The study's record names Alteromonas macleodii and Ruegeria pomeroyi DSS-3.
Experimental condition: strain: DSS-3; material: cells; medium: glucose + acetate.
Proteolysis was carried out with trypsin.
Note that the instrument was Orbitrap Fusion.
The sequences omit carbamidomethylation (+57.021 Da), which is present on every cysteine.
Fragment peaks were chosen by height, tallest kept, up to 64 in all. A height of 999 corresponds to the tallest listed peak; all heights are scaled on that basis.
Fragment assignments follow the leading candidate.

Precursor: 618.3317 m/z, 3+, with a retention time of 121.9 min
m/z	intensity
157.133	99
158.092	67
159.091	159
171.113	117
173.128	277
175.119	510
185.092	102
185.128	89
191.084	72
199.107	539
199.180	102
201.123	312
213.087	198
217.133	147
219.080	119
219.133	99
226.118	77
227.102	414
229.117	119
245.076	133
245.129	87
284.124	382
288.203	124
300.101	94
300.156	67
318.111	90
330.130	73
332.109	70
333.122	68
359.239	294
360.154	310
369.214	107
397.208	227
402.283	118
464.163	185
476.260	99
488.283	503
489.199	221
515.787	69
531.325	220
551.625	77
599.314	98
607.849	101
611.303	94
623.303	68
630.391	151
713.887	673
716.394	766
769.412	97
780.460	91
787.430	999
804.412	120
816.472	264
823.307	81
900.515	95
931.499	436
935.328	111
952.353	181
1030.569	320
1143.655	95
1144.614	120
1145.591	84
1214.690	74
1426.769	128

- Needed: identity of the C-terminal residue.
  Arginine, i.e. R.

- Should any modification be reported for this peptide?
  Modifications to report: none.

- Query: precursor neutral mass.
  1851.973 Da, the result of (m/z minus 1.00728) times 3.

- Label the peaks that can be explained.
  175.119 = y1 +R | 402.283 = y3 +KV | 531.325 = y4 +E | 630.391 = y5 +V | 816.472 = y6 +W | 931.499 = y7 +D | 1030.569 = y8 +V | 515.787 = y8++ | 1143.655 = y9 +L | 1214.690 = y10 +A | 607.849 = y10++ | 1426.769 = y12 +PD | 713.887 = y12++ | 551.625 = y14+++ +PE | 201.123 = b2 +LS | 158.092 = y1-NH3 | 173.128 = a2 | 284.124 = int(PDA) | 300.156 = int(DAL) | 397.208 = int(PDAL) | 611.303 = int(PDALVD) | 623.303 = int(PEPDAL) | 159.091 = immonium W

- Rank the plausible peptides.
  LSPEPDALVDWVEKVR, 0.99
Probable co-eluting peptide: MSMNPFDEIAVEEAIR, charge 3, m/z 617.96; its peaks: 219.080 = b2 | 288.203 = y2 | 359.239 = y3 | 464.163 = b4 | 488.283 = y4 | 716.394 = y6 | 787.430 = y7 | 823.307 = b7 | 900.515 = y8 | 952.353 = b8